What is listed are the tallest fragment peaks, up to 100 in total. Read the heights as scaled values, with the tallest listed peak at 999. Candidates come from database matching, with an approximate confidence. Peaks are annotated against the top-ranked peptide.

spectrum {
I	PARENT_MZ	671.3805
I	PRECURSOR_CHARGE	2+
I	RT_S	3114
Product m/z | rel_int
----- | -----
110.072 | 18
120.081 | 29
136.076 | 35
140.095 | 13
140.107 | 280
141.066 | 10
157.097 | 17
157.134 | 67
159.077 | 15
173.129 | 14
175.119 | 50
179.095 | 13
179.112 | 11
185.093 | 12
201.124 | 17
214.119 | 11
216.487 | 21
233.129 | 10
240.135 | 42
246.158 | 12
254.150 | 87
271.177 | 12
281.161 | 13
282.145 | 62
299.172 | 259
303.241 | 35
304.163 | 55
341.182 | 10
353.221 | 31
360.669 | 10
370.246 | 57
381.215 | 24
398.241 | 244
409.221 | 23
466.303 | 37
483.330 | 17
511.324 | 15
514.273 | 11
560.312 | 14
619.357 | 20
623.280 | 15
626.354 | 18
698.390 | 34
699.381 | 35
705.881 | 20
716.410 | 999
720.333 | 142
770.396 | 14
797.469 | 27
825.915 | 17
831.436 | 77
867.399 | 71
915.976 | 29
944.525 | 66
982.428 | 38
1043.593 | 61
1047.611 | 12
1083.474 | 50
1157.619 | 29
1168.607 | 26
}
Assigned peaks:
| m/z | ion |
|---|---|
| 175.119 | y1 |
| 246.158 | y2 |
| 409.221 | y3 |
| 619.357 | y5 |
| 716.410 | y6 |
| 831.436 | y7 |
| 944.525 | y8 |
| 1043.593 | y9 |
| 1157.619 | y10 |
| 299.172 | b2 |
| 398.241 | b3 |
| 511.324 | b4 |
| 626.354 | b5 |
| 699.381 | y6-NH3 |
| 281.161 | b2-H2O |
| 282.145 | b2-NH3 |
| 381.215 | b3-NH3 |
| 157.134 | a1 |
| 271.177 | a2 |
| 370.246 | a3 |
| 483.330 | a4 |
| 214.119 | int NV |
| 136.076 | imm Y |
Sequences that fit:
  K[+56.0262]NVIDPPIYAR - high, 85%
  other - very low, 15%
Molecular formula: C62H100N16O17 | Calculated monoisotopic mass: 1340.7452 Da | Precursor error: +0.9 ppm | Share of listed intensity explained: 63% | Protein: EGF-like repeat and discoidin I-like domain-containing protein 3 (EDIL3, O43854)

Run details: Species: Homo sapiens. The digestion used trypsin. Spectra were acquired by HCD fragmentation; the instrument was Q Exactive HF.